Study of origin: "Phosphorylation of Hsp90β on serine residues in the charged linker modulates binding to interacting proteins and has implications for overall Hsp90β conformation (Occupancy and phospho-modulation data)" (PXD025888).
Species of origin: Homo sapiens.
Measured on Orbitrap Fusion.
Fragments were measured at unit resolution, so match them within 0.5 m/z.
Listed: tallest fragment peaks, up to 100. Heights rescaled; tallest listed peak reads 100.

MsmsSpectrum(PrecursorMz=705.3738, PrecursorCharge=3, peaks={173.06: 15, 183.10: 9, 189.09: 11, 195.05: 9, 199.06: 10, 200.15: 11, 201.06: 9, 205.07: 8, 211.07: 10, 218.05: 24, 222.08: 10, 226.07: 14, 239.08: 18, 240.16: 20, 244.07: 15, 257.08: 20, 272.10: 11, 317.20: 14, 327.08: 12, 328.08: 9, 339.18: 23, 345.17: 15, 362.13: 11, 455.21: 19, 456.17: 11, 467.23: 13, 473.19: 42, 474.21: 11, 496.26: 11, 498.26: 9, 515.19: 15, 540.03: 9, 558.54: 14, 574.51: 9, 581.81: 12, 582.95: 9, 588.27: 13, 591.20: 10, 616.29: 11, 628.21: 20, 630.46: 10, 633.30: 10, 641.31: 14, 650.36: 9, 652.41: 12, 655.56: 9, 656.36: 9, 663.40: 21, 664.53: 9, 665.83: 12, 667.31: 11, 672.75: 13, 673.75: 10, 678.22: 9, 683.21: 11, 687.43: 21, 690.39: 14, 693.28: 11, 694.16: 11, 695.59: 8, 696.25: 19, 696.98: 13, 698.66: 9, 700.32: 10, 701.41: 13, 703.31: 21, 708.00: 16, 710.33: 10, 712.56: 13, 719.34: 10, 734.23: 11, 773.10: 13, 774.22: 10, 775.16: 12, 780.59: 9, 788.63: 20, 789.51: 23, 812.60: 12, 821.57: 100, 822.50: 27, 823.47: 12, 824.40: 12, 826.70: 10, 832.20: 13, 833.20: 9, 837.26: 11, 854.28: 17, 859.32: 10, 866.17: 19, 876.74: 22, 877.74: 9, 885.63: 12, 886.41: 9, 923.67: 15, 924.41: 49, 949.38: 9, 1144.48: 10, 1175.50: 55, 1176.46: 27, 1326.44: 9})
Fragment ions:
173.06  b(3)^2
189.09  a(2)
218.05  y(2)
317.20  y(3)
327.08  b(3)-H2O
345.17  b(3)
473.19  b(4)
474.21  b(4)+i
588.27  y(10)^2
652.41  y(11)^2
683.21  b(6)
773.10  y(13)^2
821.57  y(14)^2
854.28  y(7)
885.63  y(15)^2
949.38  y(16)^2 or b(16)^2
1175.50  y(10)
1176.46  y(10)+i
Top candidate: TDKQPLQKPSHC(cam)TIYVAK
Certainty: very high
Formula: C93H152N26O28S; Explained intensity: 28%; Backbone bonds with an ion: 9 of 17; Protein: Leucine--tRNA ligase, cytoplasmic (LARS1, Q9P2J5); Location: 925-942; Organism: Homo sapiens; Residues the ladder does not order: T1-K3, P9-H11, C12-Y15, A17-K18